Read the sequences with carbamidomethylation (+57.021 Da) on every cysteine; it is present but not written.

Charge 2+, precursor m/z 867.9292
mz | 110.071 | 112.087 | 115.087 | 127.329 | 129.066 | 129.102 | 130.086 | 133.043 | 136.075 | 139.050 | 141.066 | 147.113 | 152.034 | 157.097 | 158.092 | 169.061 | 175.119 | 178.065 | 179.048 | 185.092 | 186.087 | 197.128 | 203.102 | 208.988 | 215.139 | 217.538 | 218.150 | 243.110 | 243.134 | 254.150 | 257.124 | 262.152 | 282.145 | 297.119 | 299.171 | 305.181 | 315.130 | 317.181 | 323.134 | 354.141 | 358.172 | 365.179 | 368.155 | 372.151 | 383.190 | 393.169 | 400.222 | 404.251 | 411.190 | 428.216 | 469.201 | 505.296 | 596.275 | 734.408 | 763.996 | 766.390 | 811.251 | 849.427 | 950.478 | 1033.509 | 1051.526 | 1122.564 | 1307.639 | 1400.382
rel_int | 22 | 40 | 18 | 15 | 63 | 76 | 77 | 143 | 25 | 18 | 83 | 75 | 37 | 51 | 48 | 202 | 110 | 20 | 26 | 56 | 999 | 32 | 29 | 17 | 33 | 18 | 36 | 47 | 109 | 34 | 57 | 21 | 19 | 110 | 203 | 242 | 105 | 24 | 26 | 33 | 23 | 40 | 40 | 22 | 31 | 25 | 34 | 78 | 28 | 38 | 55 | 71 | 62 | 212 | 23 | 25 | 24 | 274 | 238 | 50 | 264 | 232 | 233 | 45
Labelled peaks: y1-18 129.102, y1-17 130.086, y1 147.113, a2 158.092, b2-17 169.061, int(TT-18) 185.092, b2 186.087, int(TT) 203.102, int(IE-28) 215.139, y2 218.150, int(IE) 243.134, int(GQA) 257.124, b3-17 282.145, int(EGQ-18) 297.119, b3 299.171, y3 305.181, int(EGQ) 315.130, int(GQAT) 358.172, y4 404.251, b4-17 411.190, b4 428.216, y5 505.296, y8 734.408, y16-18^2 766.390, y9 849.427, y10 950.478, y11-18 1033.509, y11 1051.526, y12 1122.564, y14 1307.639
Best match: GQIEGQATTN[Deamidated]GTATVSAK 0.99
PTMs: deamidation on N10
Molecular formula: C70H119N21O30
Calculated mass: 1733.8432 Da
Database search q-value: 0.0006
Precursor neutral mass: 1733.844 Da
Order taken from the database: G1-Q2, G5-Q6, G11-A13

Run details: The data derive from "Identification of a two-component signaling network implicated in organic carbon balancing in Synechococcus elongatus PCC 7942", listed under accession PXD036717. Biological source: Synechococcus elongatus PCC 7942 = FACHB-805. Experimental condition: strain: PCC 7942; material: cells; genotype: sucrose export strain (CscB-SPS); extract: streptavidin-enriched biotinylated proteins; comparison: RpaA-APEX2 bait versus parent strain without fusion. The proteins underwent trypsin digestion. These spectra were measured on Q Exactive. Fragment m/z values are singly charged equivalents where a charge could be assigned, and as recorded otherwise.